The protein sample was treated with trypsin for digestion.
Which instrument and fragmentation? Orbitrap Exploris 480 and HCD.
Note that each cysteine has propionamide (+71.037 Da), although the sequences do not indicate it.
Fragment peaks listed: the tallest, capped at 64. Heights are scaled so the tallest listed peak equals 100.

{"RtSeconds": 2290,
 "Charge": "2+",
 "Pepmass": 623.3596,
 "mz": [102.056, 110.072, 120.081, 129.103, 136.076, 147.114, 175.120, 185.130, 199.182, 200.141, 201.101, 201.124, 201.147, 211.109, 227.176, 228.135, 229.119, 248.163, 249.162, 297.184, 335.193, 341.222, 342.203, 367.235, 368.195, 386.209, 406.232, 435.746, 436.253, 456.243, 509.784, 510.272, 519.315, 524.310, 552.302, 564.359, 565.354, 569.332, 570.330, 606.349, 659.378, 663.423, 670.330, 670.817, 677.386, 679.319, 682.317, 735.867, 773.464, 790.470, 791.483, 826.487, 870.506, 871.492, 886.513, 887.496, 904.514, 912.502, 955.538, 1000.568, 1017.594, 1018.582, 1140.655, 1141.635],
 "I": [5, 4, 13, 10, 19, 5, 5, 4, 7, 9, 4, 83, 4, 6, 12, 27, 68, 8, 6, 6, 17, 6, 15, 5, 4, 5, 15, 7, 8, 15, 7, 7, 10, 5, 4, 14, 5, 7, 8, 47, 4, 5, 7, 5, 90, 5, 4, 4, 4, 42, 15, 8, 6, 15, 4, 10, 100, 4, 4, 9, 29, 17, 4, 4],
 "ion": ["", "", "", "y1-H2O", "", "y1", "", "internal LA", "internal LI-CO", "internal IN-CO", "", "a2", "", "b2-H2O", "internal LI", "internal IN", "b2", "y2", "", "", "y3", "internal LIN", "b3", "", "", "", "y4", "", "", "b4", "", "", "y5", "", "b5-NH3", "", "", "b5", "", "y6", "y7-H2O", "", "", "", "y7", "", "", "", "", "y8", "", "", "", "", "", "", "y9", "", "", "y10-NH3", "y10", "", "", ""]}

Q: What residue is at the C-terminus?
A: K (lysine).

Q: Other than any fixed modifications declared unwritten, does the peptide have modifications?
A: Modifications to report: none.

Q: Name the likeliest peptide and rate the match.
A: DLINLASLASTK
Probability correct: 0.99

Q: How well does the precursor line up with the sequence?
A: Theoretical m/z 623.3561; mass error +5.6 ppm.

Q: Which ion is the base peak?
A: m/z 904.514 is labelled y9, which refers to the last 9 residues (NLASLASTK), charge 1+.

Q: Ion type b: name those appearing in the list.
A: b2, b3, b4 and b5.

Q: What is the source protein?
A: Diguanylate cyclase (GGDEF) domain-containing protein (SAMN02745219_02483, A0A1M6J154, Desulfofundulus thermosubterraneus), residues 256 to 267.